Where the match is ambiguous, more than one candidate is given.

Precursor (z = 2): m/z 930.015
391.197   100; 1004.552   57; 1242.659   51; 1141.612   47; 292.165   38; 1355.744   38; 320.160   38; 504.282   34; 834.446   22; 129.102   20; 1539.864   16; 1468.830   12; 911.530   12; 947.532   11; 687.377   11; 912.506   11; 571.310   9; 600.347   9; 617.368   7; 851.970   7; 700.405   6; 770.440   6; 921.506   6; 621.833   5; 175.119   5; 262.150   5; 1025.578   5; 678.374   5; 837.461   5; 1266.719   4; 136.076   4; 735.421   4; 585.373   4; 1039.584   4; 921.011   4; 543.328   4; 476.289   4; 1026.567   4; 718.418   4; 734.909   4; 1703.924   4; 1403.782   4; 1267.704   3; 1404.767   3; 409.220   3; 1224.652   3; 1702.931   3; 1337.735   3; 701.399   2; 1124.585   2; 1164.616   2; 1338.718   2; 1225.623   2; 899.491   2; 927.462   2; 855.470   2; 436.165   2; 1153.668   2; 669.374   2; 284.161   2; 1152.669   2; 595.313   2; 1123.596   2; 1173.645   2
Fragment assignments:
- a1, 129.102
- immonium Y, 136.076
- y1, 175.119
- y2, 262.150
- a2, 292.165
- b2, 320.160
- b3, 391.197
- int LTHG, 409.220
- a4, 476.289
- b4, 504.282
- y5, 543.328
- y11(2+), 571.310
- y6, 600.347
- b5, 617.368
- y12(2+), 621.833
- y7-H2O, 669.374
- y13(2+), 678.374
- y7, 687.377
- b6-H2O, 700.405
- b6, 718.418
- y15(2+), 770.440
- y8, 834.446
- b7-H2O, 837.461
- y16(2+), 851.970
- b7, 855.470
- prec-H2O(2+), 921.011
- prec-NH3(2+), 921.506
- y9, 947.532
- y10, 1004.552
- b9, 1025.578
- y11-H2O, 1123.596
- y11-NH3, 1124.585
- y11, 1141.612
- y12-H2O, 1224.652
- y12-NH3, 1225.623
- y12, 1242.659
- y13-H2O, 1337.735
- y13-NH3, 1338.718
- y13, 1355.744
- y14, 1468.830
- y15, 1539.864
- y16, 1702.931
- y16 iso1, 1703.924
ID: [+57.0215]-VYAILTHGIFSGPAISR, probability 80% or anything else, probability 20%
Observed mass: 1858.015 Da

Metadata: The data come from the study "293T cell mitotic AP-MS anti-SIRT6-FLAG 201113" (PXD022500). Sampled organism(s): Homo sapiens. Sample details: strain: HEK293T; material: cells; treatment: paclitaxel (mitotic arrest); time: mitosis; medium: DMEM with 10% fetal bovine serum; extract: anti-FLAG immunoprecipitation, in-gel digest. Digestion of the proteins employed trypsin. Run on Q Exactive HF, fragmented with HCD.